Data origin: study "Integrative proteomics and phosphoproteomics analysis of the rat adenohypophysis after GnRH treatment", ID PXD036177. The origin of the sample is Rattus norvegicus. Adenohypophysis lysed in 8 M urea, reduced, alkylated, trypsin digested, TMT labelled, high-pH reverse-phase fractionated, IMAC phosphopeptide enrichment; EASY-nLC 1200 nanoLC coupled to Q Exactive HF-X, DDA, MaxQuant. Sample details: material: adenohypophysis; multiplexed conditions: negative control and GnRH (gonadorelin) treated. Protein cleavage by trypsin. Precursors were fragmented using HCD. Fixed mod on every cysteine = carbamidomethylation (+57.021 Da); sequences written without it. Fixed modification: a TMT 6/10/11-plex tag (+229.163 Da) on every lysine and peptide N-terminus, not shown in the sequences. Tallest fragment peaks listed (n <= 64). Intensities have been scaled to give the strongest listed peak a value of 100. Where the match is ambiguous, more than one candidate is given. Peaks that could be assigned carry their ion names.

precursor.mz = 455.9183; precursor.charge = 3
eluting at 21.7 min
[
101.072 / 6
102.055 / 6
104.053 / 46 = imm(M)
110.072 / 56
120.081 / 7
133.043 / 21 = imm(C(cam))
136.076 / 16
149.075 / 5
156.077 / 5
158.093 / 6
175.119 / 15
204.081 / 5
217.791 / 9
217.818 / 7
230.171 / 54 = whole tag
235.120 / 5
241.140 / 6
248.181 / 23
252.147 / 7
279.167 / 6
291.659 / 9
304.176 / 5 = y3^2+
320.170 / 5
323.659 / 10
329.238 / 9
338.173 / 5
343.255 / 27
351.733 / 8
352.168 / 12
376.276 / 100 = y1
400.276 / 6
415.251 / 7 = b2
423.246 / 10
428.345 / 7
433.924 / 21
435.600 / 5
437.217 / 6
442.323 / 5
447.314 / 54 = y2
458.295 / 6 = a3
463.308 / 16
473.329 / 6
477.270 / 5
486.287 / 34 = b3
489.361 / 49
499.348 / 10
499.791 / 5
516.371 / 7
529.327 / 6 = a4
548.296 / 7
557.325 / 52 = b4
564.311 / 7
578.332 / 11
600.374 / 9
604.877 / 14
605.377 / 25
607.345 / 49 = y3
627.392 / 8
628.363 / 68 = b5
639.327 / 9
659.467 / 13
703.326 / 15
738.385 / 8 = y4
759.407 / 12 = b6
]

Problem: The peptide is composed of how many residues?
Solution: The peptide is 9 residues long.

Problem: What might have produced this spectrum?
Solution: ANAAAMCAK
Conf.: 99%

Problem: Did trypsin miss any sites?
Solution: The peptide contains none.

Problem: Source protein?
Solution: Protein SON (Son, F1MAQ7), residues 2084 to 2092.

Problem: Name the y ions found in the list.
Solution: y1, y2, y3 and y4.